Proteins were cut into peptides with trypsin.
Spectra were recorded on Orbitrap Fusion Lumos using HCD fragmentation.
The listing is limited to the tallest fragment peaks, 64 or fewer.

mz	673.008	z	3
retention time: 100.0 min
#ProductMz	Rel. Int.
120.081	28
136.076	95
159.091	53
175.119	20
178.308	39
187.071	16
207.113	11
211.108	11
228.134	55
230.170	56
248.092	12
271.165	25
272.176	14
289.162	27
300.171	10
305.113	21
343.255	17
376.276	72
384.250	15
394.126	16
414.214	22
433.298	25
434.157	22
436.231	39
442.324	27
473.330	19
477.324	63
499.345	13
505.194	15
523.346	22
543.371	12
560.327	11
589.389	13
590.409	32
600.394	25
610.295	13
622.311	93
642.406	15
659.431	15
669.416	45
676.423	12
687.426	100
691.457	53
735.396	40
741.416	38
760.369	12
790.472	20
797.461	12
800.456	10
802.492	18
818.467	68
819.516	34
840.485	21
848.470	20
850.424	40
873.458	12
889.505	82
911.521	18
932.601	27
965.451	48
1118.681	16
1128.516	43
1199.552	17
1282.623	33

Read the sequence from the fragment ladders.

The 3+ precursor ion, m/z 673.008, has neutral mass 2016.002 Da.

For the y series, read from the C-terminus and start from water plus a proton (19.018):
y1 175.119: +156.101 = R
y ion 289.162: +114.043 = tentatively N, or G + G
y ion 436.231: +147.069 = F
y ion 622.311: +186.080 = W
y ion 735.396: +113.085 = L/I
y ion 850.424: +115.028 = D
y ion 965.451: +115.027 = D
y ion 1128.516: +163.065 = Y
y ion 1199.552: +71.036 = A
Last y ion to whole peptide (MH+): 817.46 = a stretch that the mass alone does not identify

Stepping through the b ions from the N-terminus, beginning from a proton (1.007):
b1 343.255: +342.248 = L/I with the terminal +229.16
b2 442.324: +99.069 = V
b3 543.371: +101.047 = T
b4 600.394: +57.023 = G
b5 687.426: +87.032 = S
b6 818.467: +131.041 = M
b7 889.505: +71.038 = A
b ion 1282.623: +393.118 = a stretch that the mass alone does not identify

Combined: (tmt)-LVTGSMAYDDLWF[114.043 Da]R. These steps give only the mass of each gap. L = Leu or Ile.

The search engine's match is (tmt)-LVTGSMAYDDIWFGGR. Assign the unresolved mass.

114.043 = GG (calculated 114.043)
Peptide mass: 2015.998 Da (calculated).

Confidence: firm, 99%
Identified fragments: 175.12 y1+ +R, 289.16 y3+ +GG, 436.23 y4+ +F, 622.31 y5+ +W, 735.40 y6+ +I, 850.42 y7+ +D, 965.45 y8+ +D, 1128.52 y9+ +Y, 1199.55 y10+ +A, 343.26 b1+ +(tmt)-L, 442.32 b2+ +V, 543.37 b3+ +T, 600.39 b4+ +G, 687.43 b5+ +S, 818.47 b6+ +M, 889.51 b7+ +A, 1282.62 b10+ +YDD, 669.42 b5-H2O+, 800.46 b6-H2O+, 659.43 a5+, 790.47 a6+, 272.18 internal IW-CO, 300.17 internal IW, 394.13 internal YDD, 120.08 immonium F, 136.08 immonium Y, 159.09 immonium W, 230.17 intact tag